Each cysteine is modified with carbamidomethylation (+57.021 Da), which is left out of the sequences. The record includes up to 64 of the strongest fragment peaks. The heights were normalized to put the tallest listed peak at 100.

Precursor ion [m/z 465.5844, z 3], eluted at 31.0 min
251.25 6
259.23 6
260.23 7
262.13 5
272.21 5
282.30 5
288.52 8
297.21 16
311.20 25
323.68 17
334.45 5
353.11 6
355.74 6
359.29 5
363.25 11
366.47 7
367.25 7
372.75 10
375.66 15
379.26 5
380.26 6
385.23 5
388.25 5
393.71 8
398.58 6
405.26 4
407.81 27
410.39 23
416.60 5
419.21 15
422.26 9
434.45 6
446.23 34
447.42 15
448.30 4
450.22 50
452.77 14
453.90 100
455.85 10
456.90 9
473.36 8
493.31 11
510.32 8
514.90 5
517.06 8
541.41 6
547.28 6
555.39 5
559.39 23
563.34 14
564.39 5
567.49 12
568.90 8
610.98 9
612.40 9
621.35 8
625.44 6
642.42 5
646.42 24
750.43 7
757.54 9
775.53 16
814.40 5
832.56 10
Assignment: RVGDLGSFISTSR
Probability correct: 99%
PTMs: none
Elemental formula: C59H99N19O20
Precursor mass error: -0.0 ppm
Share of listed intensity explained: 19%
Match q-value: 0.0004
Source protein: Uncharacterized protein (Tb07.28B13.610, Q57WG1)
Residues: 432-444
Observed mass: 1393.731 Da
Order taken from the database: R1-L5, G6-S7, S12-R13
Identified fragments: 450.22 y4, 563.34 y5, 567.49 b11++, 363.25 y3, 832.56 b8, 610.98 b12++ or y12-H2O++, 517.06 b10++, 473.36 b9++, 355.74 y6++, 541.41 b5, 564.39 y5 13C, 262.13 y2

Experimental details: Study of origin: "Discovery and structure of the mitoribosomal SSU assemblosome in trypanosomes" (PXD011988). Taxonomy: Trypanosoma brucei brucei TREU927. Protease: trypsin. The mass spectrometer used for acquisition was LTQ Orbitrap Elite. Fragment masses are of low resolution, good to about 0.5 m/z.